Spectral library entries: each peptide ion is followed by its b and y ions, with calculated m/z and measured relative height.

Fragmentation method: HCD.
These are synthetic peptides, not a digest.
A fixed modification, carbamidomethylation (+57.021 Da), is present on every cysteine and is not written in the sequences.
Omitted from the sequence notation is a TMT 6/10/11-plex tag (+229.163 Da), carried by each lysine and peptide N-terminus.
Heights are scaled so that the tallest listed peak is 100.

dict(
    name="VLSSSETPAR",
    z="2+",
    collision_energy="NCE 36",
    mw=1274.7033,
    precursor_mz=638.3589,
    peak_mz=[175.12, 246.16, 329.24, 343.21, 442.32, 444.26, 529.35, 573.30, 660.33, 703.42, 747.36, 832.46, 834.40, 933.51, 947.48, 1101.60],
    ab=[68, 3, 81, 24, 36, 71, 22, 4, 10, 21, 17, 78, 52, 60, 100, 23],
    annotation=["y1", "y2", "b1", "y3", "b2", "y4", "b3", "y5", "y6", "b5", "y7", "b6", "y8", "b7", "y9", "b9"]
)

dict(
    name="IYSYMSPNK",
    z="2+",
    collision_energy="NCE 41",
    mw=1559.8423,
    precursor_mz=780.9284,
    peak_mz=[343.25, 376.28, 490.32, 506.32, 587.37, 593.35, 674.40, 756.41, 805.44, 887.45, 968.51, 974.49, 1055.54, 1218.60],
    ab=[100, 57, 18, 48, 95, 65, 41, 45, 14, 27, 7, 12, 8, 8],
    annotation=["b1", "y1", "y2", "b2", "y3", "b3", "y4", "b4", "y5", "b5", "y6", "b6", "y7", "y8"]
)

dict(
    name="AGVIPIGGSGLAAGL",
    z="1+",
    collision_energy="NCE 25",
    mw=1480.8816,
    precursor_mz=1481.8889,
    peak_mz=[301.21, 358.23, 457.30, 570.38, 645.36, 667.43, 702.38, 780.52, 837.54, 894.56, 912.51, 981.59, 1025.60, 1038.61, 1151.70, 1181.69, 1222.74, 1293.77, 1350.79],
    ab=[3, 2, 23, 100, 1, 4, 5, 39, 12, 10, 83, 14, 12, 7, 29, 6, 33, 42, 12],
    annotation=["b1", "b2", "b3", "b4", "y8", "b5", "y9", "b6", "b7", "b8", "y11", "b9", "y12", "b10", "b11", "y14", "b12", "b13", "b14"]
)

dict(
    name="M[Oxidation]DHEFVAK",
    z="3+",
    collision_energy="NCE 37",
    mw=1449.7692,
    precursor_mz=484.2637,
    peak_mz=[315.15, 376.28, 377.21, 379.67, 447.31, 453.20, 480.28, 492.23, 546.38, 629.29, 693.45, 758.33, 822.49],
    ab=[45, 34, 2, 56, 100, 11, 1, 11, 52, 17, 30, 6, 6],
    annotation=["b3++", "y1", "b1", "b4++", "y2", "b5++", "y6++", "b2", "y3", "b3", "y4", "b4", "y5"]
)

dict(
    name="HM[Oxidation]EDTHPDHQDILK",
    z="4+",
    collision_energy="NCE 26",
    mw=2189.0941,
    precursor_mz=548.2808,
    peak_mz=[245.18, 322.16, 367.23, 376.28, 379.67, 423.27, 430.19, 444.58, 449.20, 478.26, 489.36, 491.80, 491.88, 498.72, 516.61, 530.23, 567.92, 597.84, 602.44, 604.76, 605.62, 673.29, 716.89, 717.47, 737.32, 758.33, 794.84, 851.38, 859.38],
    ab=[2, 2, 3, 38, 3, 4, 3, 2, 1, 12, 64, 4, 15, 8, 1, 100, 25, 27, 18, 3, 4, 26, 2, 16, 4, 13, 21, 9, 4],
    annotation=["y2++", "b3++", "b1", "y1", "b4++", "y5++", "b5++", "y9+++", "b9+++", "y10+++", "y2", "y6++", "b10+++", "b6++", "y11+++", "b11+++", "b12+++", "y8++", "y3", "b8++", "b13+++", "b9++", "y10++", "y4", "b10++", "b4", "b11++", "b12++", "b5"]
)

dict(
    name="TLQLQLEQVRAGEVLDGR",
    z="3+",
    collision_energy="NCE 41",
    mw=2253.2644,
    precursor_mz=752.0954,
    peak_mz=[175.12, 232.14, 331.22, 347.17, 444.30, 460.25, 559.32, 572.36, 600.33, 685.44, 719.93, 745.38, 813.50, 816.42, 841.96, 848.48, 898.02, 905.99, 926.59, 954.56, 962.53, 1012.07, 1040.58, 1055.63, 1183.69],
    ab=[10, 100, 15, 3, 12, 2, 5, 25, 4, 11, 2, 4, 11, 6, 2, 8, 2, 1, 2, 1, 2, 6, 1, 3, 1],
    annotation=["y1", "y2", "b1", "y3", "b2", "y4", "y5", "b3", "y11++", "b4", "b10++", "y7", "b5", "y8", "y15++", "b13++", "b14++", "y16++", "b6", "b15++", "y17++", "b16++", "b17++", "b7", "b8"]
)

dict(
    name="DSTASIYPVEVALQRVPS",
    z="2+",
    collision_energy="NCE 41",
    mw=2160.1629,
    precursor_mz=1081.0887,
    peak_mz=[203.10, 345.20, 432.23, 458.27, 533.28, 586.33, 604.31, 691.35, 699.41, 770.45, 804.43, 869.52, 930.51, 967.49, 998.56, 1097.63, 1194.68, 1292.66, 1357.75, 1470.83, 1557.86],
    ab=[15, 52, 28, 7, 38, 10, 46, 100, 4, 8, 45, 22, 6, 52, 5, 3, 28, 5, 10, 3, 5],
    annotation=["y2", "b1", "b2", "y4", "b3", "y5", "b4", "b5", "y6", "y7", "b6", "y8", "b15++", "b7", "y9", "y10", "y11", "b10", "y12", "y13", "y14"]
)

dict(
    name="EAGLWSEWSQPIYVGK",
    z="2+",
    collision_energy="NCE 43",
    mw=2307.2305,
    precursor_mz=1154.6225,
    peak_mz=[359.21, 376.28, 430.25, 433.30, 487.27, 532.37, 600.36, 695.43, 786.43, 808.51, 873.47, 905.57, 975.52, 1002.51, 1120.66, 1188.59, 1275.62, 1403.68],
    ab=[64, 42, 40, 66, 100, 28, 69, 27, 23, 3, 16, 20, 4, 23, 1, 3, 3, 2],
    annotation=["b1", "y1", "b2", "y2", "b3", "y3", "b4", "y4", "b5", "y5", "b6", "y6", "y15++", "b7", "y8", "b8", "b9", "b10"]
)

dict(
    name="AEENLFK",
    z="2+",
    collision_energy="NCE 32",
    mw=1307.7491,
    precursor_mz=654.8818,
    peak_mz=[301.21, 376.28, 430.25, 523.34, 559.29, 636.43, 673.34, 750.47, 786.42, 879.51, 933.49, 1008.56],
    ab=[60, 100, 74, 67, 56, 34, 55, 48, 67, 37, 39, 40],
    annotation=["b1", "y1", "b2", "y2", "b3", "y3", "b4", "y4", "b5", "y5", "b6", "y6"]
)